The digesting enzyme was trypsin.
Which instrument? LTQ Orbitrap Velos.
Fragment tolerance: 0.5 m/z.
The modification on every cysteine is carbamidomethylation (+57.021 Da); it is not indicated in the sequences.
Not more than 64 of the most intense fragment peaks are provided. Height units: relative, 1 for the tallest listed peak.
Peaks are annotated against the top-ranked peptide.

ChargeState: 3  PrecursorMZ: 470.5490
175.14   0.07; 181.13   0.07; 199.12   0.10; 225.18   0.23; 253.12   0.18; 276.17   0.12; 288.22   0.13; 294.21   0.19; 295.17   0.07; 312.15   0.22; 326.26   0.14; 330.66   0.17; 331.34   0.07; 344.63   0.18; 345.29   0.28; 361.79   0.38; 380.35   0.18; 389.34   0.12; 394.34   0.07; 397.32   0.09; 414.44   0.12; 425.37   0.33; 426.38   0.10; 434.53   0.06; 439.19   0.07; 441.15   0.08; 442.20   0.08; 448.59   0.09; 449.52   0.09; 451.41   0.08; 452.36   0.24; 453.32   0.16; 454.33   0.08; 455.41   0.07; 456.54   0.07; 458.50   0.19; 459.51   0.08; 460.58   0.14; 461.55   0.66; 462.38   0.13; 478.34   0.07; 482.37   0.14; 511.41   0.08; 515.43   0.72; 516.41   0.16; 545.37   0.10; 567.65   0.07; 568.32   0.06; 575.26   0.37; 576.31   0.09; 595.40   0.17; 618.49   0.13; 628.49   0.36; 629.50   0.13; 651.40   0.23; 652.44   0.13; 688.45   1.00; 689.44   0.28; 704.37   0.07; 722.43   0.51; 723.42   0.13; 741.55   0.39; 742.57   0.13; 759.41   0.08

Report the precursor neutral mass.
That works out to 1408.625 Da: (m/z − 1.00728) × 3.

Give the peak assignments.
175.14 is y1; 276.17 is y2; 344.63 is b6++; 361.79 is y6++; 380.35 is b7++; 389.34 is y3; 478.34 is b4; 511.41 is b9++; 575.26 is b5; 576.31 is b5 13C; 618.49 is b11++; 651.40 is y5; 652.44 is y5 13C; 688.45 is b6; 689.44 is b6 13C; 704.37 is y6-H2O; 722.43 is y6; 723.42 is y6 13C; 759.41 is b7

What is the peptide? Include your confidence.
SM(+15.99)QDPIADM(+15.99)LTR - 0.99

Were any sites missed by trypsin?
Zero.